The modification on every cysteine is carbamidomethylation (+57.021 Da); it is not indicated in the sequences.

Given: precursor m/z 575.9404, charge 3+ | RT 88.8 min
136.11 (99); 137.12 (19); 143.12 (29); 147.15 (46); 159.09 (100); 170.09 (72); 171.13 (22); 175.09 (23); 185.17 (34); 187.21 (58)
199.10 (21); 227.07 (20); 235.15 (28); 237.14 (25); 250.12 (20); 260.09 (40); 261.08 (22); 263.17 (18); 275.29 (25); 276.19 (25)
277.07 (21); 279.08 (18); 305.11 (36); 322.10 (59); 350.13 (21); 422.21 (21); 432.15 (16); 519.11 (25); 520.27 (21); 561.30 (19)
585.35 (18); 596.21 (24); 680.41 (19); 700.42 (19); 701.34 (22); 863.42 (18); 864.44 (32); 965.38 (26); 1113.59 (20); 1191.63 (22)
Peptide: WYVSPETYDYFKK
Confidence in the match: 0.99
Modified residues: none
Mass error: -5.4 ppm
Explained intensity: 38%
Backbone bonds with an ion: 7 of 12
Order not shown by the fragments: W1-Y2, V3-S4, P5-Y8
Labelled peaks:
imm(Y) 136.11
y1 147.15
imm(W) 159.09
y2 275.29
a2 322.10
b2 350.13
y3 422.21
y6²⁺ or b7²⁺ 432.15
y4 585.35
y9²⁺ 596.21
y5 700.42
y6 or b7 863.42

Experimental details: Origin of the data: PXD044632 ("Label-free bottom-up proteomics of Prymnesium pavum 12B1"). The specimen is from Prymnesium parvum. Recorded for this sample: strain: 12B1; material: lyophilized cell pellet; extract: tryptic peptides (urea/SDS lysate). Proteolytic enzyme: trypsin. Acquisition: HCD on Orbitrap Fusion. Fragments were measured at unit resolution, so match them within 0.5 m/z.